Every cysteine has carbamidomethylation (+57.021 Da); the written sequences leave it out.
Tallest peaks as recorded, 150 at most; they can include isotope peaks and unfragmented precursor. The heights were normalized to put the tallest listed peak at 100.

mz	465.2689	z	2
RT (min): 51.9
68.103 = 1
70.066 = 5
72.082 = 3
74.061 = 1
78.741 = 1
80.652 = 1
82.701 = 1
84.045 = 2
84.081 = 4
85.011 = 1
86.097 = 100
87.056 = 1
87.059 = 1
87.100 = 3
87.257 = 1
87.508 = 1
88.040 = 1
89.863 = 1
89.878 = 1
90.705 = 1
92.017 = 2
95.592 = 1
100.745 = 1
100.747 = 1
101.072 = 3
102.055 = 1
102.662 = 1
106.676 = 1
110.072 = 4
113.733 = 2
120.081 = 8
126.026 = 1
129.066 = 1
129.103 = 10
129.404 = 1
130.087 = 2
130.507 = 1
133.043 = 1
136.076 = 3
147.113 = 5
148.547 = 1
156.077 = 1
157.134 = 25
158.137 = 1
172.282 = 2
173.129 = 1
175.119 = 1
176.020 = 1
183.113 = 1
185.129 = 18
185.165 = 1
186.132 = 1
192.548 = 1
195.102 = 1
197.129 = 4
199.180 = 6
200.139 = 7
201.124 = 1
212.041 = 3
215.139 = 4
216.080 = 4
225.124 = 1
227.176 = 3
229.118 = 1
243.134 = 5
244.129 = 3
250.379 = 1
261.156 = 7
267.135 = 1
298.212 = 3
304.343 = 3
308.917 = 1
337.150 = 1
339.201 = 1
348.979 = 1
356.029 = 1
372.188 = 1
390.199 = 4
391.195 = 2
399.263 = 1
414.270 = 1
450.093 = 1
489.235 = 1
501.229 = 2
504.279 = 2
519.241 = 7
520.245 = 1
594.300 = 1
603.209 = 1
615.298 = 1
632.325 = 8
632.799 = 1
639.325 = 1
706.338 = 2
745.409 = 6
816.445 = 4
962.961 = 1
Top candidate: LALLEENK
Confidence: 0.99
Modifications: none
Chemical formula: C41H72N10O14
Share of listed intensity explained: 70%
Order taken from the database: none
Labelled peaks:
imm. E-18	84.05
imm. K-17	84.08
imm. L/I	86.10
imm. N	87.06
imm. L/I M+1	87.10
imm. E	102.06
y1-18	129.10
y1-17	130.09
y1	147.11
a2	157.13
a2 M+1	158.14
b2	185.13
b2 M+1	186.13
internal LL-28	199.18
internal LE-28	215.14
internal LE-18	225.12
internal LL	227.18
internal LE	243.13
y2-17	244.13
y2	261.16
b3	298.21
y3-18	372.19
y3	390.20
y4-18	501.23
y4	519.24
y4 M+1	520.25
y5-17	615.30
y5	632.33
y6	745.41
y7	816.45

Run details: Enzymatic digestion was performed using trypsin. Instrument for these spectra: Q Exactive.